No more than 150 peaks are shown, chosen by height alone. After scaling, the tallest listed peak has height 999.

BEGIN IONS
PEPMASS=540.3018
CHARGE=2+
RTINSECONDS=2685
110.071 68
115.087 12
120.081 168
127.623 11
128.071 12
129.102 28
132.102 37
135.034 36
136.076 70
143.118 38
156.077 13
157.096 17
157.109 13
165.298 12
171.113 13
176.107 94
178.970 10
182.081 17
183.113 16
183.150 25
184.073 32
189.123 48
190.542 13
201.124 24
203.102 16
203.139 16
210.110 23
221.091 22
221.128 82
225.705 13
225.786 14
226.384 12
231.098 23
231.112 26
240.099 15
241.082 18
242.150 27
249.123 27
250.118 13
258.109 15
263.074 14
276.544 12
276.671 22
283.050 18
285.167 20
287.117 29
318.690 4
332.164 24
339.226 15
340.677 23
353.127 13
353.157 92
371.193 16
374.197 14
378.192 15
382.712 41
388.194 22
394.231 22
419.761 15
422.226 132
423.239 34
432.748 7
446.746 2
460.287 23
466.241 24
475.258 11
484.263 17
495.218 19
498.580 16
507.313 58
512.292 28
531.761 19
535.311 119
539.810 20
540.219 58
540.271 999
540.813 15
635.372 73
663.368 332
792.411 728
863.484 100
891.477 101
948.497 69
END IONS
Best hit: RQHLQEVGL
Match confidence: secure
PTMs: none | Theoretical neutral mass: 1078.5883 Da | Mass error: +0.7 ppm | Order not fixed by the main ion series: R1-Q2
Fragment assignments: 110.07 [imm H], 129.10 [int. VG-CO], 132.10 [y1], 157.10 [int. VG], 171.11 [y2-H2O], 189.12 [y2], 240.10 [int. QE-H2O], 242.15 [int. LQ], 258.11 [int. QE], 285.17 [b2], 371.19 [int. LQE], 388.19 [b6-NH3(2+)], 394.23 [a3], 422.23 [b3], 466.24 [b8-NH3(2+)], 507.31 [a4], 535.31 [b4], 635.37 [a5], 663.37 [b5], 792.41 [b6], 863.48 [a7], 891.48 [b7], 948.50 [b8]

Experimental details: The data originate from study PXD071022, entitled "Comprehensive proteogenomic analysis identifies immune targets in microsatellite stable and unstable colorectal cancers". The origin of the sample is Homo sapiens. Experimental condition: material: primary tumor tissue (colon); clinical group: mucinous adenocarcinoma; extract: HLA class I peptides (W6/32 immunoprecipitation). Peptides analyzed as is, no protease digest. The measurements were made on Orbitrap Ascend.